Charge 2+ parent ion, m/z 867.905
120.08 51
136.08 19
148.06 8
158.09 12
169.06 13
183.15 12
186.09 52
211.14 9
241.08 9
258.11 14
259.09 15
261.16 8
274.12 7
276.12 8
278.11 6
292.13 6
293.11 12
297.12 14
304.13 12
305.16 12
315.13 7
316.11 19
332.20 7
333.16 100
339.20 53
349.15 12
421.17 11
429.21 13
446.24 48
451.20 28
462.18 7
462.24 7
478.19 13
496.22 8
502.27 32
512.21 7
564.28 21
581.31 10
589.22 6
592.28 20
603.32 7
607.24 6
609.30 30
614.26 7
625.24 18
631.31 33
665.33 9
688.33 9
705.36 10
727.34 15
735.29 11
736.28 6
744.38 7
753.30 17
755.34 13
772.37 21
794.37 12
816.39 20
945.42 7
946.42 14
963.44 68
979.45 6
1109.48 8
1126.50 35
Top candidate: NAFLYYPIQYEGQE
Probability: 99%
Chemical formula: C82H111N17O25
Matched intensity: 78%
Backbone bonds with an ion: 10 of 13
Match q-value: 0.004
Interpreted peaks: 333.16 -> b3, 963.44 -> y8, 339.20 -> internal-PIQ, 186.09 -> b2, 120.08 -> imm(F), 446.24 -> b4, 1126.50 -> y9, 631.31 -> internal-PIQYE, 502.27 -> internal-YPIQ, 609.30 -> b5, 772.37 -> b6, 592.28 -> b5-NH3, 136.08 -> imm(Y), 316.11 -> y3-NH3, 625.24 -> y5, 753.30 -> y6, 259.09 -> y2-NH3, 946.42 -> y8-NH3, 258.11 -> y2-H2O, 169.06 -> b2-NH3, 429.21 -> b4-NH3, 755.34 -> b6-NH3, 478.19 -> internal-QYEG, 158.09 -> a2, 183.15 -> internal-PI-CO, 293.11 -> internal-YE, 305.16 -> a3, 735.29 -> y6-H2O, 421.17 -> internal-QYE, 581.31 -> a5, 211.14 -> internal-PI, 688.33 -> internal-PIQYEG, 276.12 -> y2, 148.06 -> y1, 261.16 -> internal-FL, 1109.48 -> y9-NH3, 332.20 -> internal-AFL, 462.18 -> y4, 945.42 -> y8-H2O, 292.13 -> internal-QY, 736.28 -> y6-NH3

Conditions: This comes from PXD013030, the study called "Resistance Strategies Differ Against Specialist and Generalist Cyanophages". Sample details: organism: Synechococcus; treatment: cyanophage infection. Enzyme: trypsin. Measured on Q Exactive (HCD).